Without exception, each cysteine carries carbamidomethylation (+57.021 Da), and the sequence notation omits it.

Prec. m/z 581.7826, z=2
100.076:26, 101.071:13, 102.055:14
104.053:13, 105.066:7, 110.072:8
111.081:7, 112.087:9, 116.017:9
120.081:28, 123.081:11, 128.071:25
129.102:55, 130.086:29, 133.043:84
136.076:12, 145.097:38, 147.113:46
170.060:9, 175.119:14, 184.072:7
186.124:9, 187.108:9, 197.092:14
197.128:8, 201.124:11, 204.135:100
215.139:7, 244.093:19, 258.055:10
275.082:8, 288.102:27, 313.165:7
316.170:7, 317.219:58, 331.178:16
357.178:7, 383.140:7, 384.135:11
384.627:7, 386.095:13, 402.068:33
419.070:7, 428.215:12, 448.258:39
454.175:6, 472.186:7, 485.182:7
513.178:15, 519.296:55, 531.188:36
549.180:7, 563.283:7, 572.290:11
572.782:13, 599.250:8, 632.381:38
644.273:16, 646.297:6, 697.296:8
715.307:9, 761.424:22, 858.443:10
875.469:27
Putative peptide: (+27.99)-VCNELAMLGK (prob. 90%)
Mods: formylation on the N-terminus
Formula: C48H83N13O16S2
Error: -1.3 ppm
Matched intensity: 70%
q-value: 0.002
From protein: Vitamin D-binding protein (Gc, P21614)
Organism: Mus musculus
Measured neutral mass: 1161.551 Da
Order taken from the database: none
Ion assignments: 204.14: y2 | 133.04: imm C(cam) | 317.22: y3 | 519.30: y5 | 129.10: y1-H2O | 147.11: y1 | 448.26: y4 | 632.38: y6 | 531.19: b4 | 130.09: y1-NH3 | 288.10: b2 | 875.47: y8 | 100.08: a1 | 128.07: b1 | 761.42: y7 | 244.09: internal NE | 644.27: b5 | 513.18: b4-H2O | 102.06: imm E | 104.05: imm M | 572.78: precursor-H2O++ | 428.22: internal NELA | 384.14: b3-H2O | 858.44: y8-NH3 | 187.11: y2-NH3 | 186.12: y2-H2O | 715.31: b6 | 697.30: b6-H2O | 275.08: internal CN | 316.17: internal LAM | 357.18: internal NEL

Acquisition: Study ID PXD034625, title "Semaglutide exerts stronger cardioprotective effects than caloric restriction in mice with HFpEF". The sample was obtained from Mus musculus. Cleavage enzyme: trypsin. Peptides were fragmented with HCD.